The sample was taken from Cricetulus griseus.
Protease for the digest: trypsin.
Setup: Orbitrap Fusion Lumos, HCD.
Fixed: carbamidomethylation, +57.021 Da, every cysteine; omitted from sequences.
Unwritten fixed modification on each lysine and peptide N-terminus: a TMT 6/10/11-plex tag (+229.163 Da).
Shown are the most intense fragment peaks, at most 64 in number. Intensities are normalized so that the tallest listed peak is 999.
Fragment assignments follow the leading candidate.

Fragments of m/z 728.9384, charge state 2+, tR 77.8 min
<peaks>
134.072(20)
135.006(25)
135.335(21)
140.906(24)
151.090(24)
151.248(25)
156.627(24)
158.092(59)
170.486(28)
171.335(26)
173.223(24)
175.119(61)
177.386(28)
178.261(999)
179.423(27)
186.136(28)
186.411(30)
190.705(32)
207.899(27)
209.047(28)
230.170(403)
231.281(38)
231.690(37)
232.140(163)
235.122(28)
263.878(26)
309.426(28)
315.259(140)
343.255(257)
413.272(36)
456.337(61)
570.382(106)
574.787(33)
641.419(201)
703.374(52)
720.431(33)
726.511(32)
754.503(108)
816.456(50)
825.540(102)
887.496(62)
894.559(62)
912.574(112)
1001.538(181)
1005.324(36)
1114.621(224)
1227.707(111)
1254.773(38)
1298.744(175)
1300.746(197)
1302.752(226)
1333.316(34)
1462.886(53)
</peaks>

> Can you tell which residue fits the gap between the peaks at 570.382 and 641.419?
The difference is 71.037, which corresponds to alanine (A), residue mass 71.037.

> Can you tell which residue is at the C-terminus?
It is arginine (R).

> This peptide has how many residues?
The peptide is 12 residues long.

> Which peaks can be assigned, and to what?
158.092: y1-NH3
175.119: y1
230.170: intact tag
232.140: y2
315.259: a1
343.255: b1
456.337: b2
570.382: b3
641.419: b4
703.374: y7
720.431: precursor-NH3^2
726.511: a5
754.503: b5
816.456: y8
825.540: b6
887.496: y9
894.559: b7-H2O
912.574: b7
1001.538: y10
1114.621: y11

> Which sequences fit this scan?
LINALASLAEGR
Estimated probability: 0.99
Other possibilities: none found

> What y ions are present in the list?
y1, y2, y7, y8, y9, y10 and y11.

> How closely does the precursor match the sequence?
Theoretical m/z = 728.9379, thus error = +0.7 ppm.